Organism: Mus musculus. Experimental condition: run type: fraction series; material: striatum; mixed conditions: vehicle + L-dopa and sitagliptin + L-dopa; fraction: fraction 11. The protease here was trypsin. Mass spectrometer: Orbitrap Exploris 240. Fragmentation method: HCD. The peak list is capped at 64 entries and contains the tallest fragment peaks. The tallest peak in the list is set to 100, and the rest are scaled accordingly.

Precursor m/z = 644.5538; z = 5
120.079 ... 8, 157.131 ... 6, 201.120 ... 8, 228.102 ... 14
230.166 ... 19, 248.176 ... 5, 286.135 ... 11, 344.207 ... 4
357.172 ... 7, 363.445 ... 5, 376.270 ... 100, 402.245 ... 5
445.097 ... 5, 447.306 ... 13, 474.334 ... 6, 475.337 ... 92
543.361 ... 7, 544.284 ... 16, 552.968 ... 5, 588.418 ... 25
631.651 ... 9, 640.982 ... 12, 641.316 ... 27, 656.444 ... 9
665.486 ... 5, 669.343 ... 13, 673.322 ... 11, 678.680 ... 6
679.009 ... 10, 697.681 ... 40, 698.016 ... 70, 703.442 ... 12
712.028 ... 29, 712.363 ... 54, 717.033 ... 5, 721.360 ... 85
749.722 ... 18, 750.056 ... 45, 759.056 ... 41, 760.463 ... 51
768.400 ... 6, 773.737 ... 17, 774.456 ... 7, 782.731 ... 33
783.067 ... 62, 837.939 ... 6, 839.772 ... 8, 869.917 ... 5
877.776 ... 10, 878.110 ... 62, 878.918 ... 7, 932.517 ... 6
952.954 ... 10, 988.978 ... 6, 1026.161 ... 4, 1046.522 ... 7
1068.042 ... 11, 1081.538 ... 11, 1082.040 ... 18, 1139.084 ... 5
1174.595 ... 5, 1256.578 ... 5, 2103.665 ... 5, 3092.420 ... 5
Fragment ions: y1 +K[TMT6plex] = 376.270, y2 +V = 475.337, y3 +L = 588.418, y4 +D = 703.442, y5 +G = 760.463, b4 = 544.284, b5 +E = 673.322, b16^3 = 640.982, b17^3 +I = 678.680, b18^3 +G = 697.681, b19^2 +A = 1081.538, b19^3 = 721.360, b20^3 +I = 759.056, b21^3 +A = 782.731, b24^3 +IGD = 877.776, b15-17^2 = 878.918, LS internal = 201.120, IGD internal = 286.135, AIGD internal = 357.172, imm F = 120.079, intact tag = 230.166, b16^3 M+1 = 641.316, b17^3 M+1 = 679.009, b18^3 M+1 = 698.016, b21^3 M+1 = 783.067, b19^2 M+1 = 1082.040
Call: [TMT6plex]-AGADEERAETARLSSFIGAIAIGDLVK[TMT6plex]
Confidence in the match: 0.90
Elemental formula: C135[13C]8H238N36[15N]2O45
Calculated monoisotopic mass: 3217.7712 Da
Bond coverage: 13 of 26
Observed mass: 3217.733 Da